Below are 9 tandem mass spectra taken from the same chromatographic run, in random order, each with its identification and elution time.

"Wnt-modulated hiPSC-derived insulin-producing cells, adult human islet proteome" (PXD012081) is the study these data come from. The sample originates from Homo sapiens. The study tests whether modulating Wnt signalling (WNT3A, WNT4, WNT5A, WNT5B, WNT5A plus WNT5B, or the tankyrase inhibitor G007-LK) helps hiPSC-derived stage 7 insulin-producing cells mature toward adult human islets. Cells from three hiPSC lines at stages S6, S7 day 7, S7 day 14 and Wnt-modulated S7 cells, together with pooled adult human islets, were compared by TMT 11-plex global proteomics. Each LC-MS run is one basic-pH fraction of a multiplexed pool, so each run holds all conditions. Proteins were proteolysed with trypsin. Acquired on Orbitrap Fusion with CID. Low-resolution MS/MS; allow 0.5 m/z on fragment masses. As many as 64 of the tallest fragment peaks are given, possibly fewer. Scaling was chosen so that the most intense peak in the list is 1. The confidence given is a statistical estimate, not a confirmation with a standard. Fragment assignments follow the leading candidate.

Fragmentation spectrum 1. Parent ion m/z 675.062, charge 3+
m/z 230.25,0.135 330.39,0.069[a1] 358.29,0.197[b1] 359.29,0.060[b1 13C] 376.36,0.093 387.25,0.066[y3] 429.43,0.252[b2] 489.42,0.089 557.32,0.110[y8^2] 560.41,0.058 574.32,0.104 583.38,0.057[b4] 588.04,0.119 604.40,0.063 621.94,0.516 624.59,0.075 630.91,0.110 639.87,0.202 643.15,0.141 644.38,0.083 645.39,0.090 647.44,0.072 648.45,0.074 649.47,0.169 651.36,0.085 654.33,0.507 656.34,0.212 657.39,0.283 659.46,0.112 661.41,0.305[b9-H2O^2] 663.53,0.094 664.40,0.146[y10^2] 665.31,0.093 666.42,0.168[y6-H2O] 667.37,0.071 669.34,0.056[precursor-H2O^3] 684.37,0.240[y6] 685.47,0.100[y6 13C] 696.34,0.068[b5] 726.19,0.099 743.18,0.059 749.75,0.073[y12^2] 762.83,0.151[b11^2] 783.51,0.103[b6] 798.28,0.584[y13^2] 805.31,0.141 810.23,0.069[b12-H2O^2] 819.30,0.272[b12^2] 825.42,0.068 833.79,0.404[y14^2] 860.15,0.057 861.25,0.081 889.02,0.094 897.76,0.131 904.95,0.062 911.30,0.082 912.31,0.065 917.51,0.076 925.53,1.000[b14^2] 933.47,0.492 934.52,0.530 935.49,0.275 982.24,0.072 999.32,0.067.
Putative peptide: [TMT6plex]-QAPGLSQAK[TMT6plex]PSLPDR
How sure: firm
Retention time: 51.4 min

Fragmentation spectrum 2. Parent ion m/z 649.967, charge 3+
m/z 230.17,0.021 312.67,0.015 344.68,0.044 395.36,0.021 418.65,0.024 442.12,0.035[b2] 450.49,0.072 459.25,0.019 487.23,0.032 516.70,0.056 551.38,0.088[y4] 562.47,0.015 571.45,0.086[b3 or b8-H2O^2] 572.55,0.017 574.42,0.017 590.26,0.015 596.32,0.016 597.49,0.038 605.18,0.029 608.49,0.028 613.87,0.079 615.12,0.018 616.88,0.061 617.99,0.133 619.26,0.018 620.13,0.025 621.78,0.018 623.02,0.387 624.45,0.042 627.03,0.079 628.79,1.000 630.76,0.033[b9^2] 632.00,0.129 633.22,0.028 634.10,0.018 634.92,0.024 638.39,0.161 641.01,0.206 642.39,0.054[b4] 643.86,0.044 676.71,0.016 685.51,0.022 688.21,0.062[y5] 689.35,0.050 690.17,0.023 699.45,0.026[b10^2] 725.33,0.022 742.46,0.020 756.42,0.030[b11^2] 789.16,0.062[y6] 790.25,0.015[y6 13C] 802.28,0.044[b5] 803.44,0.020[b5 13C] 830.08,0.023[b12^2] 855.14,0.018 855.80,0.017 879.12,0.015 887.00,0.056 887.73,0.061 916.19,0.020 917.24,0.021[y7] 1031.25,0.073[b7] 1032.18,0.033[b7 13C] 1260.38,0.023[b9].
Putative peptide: [TMT6plex]-LVEAC[Carbamidomethyl]NDQTHNM[Oxidation]DR
How sure: firm
Retention time: 15.6 min

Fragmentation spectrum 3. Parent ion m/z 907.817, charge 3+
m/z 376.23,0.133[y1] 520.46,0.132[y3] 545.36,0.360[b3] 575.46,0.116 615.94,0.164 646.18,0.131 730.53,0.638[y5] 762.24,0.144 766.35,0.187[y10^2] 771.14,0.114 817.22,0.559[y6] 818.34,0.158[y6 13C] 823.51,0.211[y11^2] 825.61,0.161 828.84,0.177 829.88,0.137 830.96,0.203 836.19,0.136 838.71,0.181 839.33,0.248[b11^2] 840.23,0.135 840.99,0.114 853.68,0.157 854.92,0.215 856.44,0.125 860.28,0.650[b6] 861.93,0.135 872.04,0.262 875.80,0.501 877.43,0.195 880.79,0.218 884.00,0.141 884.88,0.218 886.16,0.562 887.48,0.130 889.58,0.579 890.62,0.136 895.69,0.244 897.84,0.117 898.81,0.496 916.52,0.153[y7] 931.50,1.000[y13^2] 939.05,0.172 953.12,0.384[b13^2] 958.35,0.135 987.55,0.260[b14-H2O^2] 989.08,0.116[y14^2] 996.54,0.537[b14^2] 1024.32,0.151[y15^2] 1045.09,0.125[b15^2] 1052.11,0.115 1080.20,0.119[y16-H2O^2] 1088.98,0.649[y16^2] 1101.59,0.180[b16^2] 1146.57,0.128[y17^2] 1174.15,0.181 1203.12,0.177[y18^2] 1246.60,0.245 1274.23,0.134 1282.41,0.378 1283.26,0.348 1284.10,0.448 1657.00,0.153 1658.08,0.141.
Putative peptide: [TMT6plex]-SLDEADSENK[TMT6plex]EEVSPLGSK[TMT6plex]
How sure: firm
Retention time: 68.5 min

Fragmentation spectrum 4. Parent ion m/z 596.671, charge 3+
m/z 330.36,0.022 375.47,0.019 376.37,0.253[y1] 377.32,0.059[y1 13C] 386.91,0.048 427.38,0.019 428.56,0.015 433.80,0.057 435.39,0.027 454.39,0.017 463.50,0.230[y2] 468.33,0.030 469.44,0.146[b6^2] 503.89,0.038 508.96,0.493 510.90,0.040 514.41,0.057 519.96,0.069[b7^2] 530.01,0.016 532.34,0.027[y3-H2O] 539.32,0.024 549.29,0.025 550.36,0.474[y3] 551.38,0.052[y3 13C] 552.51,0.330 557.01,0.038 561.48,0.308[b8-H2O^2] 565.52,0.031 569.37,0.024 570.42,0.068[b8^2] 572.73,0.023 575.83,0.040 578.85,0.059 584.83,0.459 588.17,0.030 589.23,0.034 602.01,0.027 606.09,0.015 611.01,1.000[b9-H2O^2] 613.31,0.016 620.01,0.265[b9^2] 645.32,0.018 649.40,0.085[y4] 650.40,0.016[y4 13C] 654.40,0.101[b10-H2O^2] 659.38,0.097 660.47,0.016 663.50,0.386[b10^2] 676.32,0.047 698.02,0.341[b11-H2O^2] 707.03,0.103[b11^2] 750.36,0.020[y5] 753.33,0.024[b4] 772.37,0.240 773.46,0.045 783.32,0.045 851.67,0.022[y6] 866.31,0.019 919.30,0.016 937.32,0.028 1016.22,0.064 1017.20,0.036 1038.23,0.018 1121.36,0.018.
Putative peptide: [TMT6plex]-NVYM[Oxidation]LATTVSSK[TMT6plex]
How sure: firm
Retention time: 87.8 min

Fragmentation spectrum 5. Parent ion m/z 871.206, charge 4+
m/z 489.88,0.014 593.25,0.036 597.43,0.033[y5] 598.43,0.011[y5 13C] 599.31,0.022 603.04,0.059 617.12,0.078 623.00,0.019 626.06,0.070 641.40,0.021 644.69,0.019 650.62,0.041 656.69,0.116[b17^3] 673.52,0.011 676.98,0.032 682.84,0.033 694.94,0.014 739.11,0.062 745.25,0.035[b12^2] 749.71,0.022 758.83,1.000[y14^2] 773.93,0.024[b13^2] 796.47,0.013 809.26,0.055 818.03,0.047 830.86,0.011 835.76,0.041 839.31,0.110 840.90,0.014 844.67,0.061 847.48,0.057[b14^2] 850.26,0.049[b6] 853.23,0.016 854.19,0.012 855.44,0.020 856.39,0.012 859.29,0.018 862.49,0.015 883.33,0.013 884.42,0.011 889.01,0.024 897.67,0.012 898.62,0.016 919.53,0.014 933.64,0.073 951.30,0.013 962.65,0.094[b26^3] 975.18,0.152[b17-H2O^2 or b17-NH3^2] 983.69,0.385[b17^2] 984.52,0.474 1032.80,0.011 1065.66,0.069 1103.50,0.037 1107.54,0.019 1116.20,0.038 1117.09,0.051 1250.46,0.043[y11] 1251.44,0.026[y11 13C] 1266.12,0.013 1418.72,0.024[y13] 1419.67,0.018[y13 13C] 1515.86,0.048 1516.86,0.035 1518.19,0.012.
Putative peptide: [TMT6plex]-HRGQAAQPEPSTGFTATPPAPDSPQEPLVLR
How sure: firm
Retention time: 82.5 min

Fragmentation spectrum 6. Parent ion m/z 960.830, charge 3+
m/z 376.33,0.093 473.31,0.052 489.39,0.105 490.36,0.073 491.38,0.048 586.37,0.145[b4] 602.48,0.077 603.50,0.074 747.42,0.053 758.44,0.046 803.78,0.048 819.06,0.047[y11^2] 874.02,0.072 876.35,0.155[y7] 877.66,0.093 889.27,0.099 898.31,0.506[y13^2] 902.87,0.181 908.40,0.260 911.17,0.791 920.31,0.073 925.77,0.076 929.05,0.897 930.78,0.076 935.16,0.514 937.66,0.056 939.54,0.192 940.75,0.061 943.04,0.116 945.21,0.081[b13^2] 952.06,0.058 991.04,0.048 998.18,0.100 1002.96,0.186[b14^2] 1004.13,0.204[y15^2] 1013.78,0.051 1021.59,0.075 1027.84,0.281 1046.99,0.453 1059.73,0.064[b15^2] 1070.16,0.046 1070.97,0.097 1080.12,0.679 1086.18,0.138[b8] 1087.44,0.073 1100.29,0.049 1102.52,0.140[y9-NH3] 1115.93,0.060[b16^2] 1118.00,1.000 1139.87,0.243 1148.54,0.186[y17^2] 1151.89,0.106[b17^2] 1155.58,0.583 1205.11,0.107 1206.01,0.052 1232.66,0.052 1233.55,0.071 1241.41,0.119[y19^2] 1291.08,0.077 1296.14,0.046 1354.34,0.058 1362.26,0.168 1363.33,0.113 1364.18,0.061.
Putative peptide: [TMT6plex]-AVADQC[Carbamidomethyl]PDSAC[Carbamidomethyl]K[TMT6plex]QDLLAYLQR
How sure: firm
Retention time: 125.0 min

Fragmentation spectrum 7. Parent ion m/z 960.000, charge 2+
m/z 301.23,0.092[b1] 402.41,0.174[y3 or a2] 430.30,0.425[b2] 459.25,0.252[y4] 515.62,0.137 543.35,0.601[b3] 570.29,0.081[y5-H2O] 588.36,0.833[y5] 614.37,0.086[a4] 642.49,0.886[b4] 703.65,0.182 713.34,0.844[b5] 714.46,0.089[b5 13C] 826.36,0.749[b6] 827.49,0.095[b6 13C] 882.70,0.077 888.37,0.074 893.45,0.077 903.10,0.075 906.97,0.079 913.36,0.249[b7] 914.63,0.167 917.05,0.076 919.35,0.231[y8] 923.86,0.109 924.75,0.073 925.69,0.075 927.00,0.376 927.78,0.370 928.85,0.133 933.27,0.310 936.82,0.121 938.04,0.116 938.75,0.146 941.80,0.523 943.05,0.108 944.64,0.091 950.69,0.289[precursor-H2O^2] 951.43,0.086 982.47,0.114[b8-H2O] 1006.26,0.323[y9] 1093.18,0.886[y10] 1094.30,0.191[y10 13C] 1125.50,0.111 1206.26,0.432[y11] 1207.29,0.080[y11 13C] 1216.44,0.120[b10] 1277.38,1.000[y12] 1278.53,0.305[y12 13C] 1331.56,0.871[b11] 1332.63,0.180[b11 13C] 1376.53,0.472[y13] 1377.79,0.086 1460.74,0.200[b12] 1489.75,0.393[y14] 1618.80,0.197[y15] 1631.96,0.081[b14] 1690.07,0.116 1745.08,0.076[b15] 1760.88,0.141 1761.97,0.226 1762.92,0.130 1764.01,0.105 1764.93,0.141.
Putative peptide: [TMT6plex]-AELVAISSSEDEGNLR
How sure: firm
Retention time: 72.3 min

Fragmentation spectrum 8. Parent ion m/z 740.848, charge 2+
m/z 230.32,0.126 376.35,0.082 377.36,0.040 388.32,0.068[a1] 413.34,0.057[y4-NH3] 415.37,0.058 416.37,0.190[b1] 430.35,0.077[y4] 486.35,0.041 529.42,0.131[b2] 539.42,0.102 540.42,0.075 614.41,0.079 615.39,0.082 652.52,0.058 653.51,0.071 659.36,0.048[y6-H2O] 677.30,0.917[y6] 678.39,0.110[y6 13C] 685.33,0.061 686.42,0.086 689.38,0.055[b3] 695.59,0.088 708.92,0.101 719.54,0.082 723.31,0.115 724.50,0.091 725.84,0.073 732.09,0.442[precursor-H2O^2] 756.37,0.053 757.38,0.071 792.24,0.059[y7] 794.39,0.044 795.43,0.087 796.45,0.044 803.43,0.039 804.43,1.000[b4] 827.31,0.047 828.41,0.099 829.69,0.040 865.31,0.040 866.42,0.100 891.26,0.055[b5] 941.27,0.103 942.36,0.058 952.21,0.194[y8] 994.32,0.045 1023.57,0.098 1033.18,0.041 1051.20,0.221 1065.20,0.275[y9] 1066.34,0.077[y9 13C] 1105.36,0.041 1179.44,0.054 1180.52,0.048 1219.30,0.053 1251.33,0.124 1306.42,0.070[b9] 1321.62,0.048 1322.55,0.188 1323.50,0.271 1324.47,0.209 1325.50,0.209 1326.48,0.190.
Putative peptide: [TMT6plex]-WLC[Carbamidomethyl]DSC[Carbamidomethyl]PASR
How sure: firm
Retention time: 34.1 min

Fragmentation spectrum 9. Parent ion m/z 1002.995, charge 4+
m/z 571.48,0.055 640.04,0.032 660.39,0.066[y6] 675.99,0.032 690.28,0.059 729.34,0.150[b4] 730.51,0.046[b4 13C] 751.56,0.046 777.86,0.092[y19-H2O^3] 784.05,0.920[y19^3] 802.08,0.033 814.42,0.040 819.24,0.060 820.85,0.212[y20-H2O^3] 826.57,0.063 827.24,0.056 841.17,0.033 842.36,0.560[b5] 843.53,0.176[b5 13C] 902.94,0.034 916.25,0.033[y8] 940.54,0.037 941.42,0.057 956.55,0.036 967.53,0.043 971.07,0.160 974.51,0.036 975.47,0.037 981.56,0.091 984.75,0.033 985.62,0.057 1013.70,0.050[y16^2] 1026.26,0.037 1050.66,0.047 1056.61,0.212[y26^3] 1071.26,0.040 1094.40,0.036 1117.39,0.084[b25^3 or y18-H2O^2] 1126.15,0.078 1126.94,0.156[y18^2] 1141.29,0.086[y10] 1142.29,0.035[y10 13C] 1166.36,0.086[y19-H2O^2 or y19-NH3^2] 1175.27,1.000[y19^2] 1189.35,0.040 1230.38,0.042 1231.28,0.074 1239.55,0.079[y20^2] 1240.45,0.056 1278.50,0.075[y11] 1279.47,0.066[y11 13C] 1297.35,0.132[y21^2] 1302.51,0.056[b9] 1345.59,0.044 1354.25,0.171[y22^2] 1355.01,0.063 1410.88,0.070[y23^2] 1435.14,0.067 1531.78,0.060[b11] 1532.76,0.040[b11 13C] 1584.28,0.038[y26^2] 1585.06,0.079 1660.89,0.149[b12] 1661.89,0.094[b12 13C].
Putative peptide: [TMT6plex]-NQQEIPSYLNDEPPEGSMK[TMT6plex]DHPQQQPGMLSR
How sure: firm
Retention time: 82.6 min